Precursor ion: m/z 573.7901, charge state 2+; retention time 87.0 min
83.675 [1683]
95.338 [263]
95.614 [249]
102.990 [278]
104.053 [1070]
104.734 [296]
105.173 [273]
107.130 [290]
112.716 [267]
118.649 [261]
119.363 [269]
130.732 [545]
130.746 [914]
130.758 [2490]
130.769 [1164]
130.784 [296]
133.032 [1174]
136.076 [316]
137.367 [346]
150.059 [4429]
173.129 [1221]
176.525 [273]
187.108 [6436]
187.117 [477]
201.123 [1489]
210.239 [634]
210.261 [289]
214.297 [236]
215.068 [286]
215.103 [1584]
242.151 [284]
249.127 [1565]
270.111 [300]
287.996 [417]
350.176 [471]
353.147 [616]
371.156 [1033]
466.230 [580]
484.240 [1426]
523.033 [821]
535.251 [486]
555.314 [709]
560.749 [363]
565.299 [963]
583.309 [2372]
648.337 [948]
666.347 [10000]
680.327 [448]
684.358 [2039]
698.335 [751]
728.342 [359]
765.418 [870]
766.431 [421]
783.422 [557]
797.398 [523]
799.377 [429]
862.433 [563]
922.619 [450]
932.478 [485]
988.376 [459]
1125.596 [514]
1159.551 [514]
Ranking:
* DVPDGTLVTVM (0.99)
Chemical formula: C49H83N11O18S
Calculated monoisotopic mass: 1145.5638 Da
Bonds covered: 5 of 10
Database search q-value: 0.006
Species: Homo sapiens
Matched peaks: 187.11 (a(2)+), 150.06 (y(1)+), 583.31 (internal-PDGTLV), 215.10 (b(2)+), 249.13 (y(2)+), 484.24 (internal-PDGTL), 104.05 (Imm-M), 371.16 (internal-PDGT), 698.34 (b(7)+), 797.40 (b(8)+), 932.48 (y(9)+), 350.18 (y(3)+), 680.33 (b(7)-H2O+), 270.11 (internal-PDG)

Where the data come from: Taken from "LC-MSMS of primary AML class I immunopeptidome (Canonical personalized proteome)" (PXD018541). The sample under study is from Homo sapiens. The sample: material: xenograft tumor from NSG mouse; clinical group: acute myeloid leukemia; extract: MHC class I peptides. Which protease was used? None; the peptides were measured undigested. MS/MS acquired on Q Exactive HF.